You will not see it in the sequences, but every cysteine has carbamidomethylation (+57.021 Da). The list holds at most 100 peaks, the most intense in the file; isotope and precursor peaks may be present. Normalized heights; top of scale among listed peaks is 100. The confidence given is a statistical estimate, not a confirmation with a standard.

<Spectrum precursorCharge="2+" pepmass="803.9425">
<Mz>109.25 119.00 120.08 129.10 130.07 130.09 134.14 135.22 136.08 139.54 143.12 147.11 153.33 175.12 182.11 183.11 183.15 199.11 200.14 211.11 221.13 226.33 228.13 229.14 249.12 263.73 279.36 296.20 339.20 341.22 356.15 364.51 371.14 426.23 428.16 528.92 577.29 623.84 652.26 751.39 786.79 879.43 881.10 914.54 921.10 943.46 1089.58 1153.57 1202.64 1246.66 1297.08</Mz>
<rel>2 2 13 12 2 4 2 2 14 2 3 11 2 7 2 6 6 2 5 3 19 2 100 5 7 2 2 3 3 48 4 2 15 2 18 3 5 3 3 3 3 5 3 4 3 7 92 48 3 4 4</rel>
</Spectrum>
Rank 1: LNILPLQQFAFM[Oxidation]R
How sure: probable
PTMs: oxidation on M12
Molecular formula: C75H119N19O18S
Precursor error: +0.2 ppm
Explained intensity: 64%
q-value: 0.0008
Species: Trypanosoma brucei
Stretches of unproven order: L1-N2, P5-L6, Q7-M12
Peak annotations: y1 at 175.12 | y7 at 943.46 | y9 at 1153.57 | y9^2 at 577.29 | b2 at 228.13 | b3 at 341.22 | y6-64 at 751.39 | y9-64 at 1089.58 | b2-17 at 211.11 | a2 at 200.14 | internal PLQ at 339.20 | immonium F at 120.08 | b2 isotope at 229.14

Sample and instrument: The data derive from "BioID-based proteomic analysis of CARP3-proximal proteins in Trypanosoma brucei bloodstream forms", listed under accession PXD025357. The sample under study is from Trypanosoma brucei. Recorded for this sample: material: cells; time: bloodstream form. Enzymatic digestion was performed using trypsin. The mass spectrometer was Q Exactive. Fragments with a clear isotope pattern were recalculated as singly charged ions.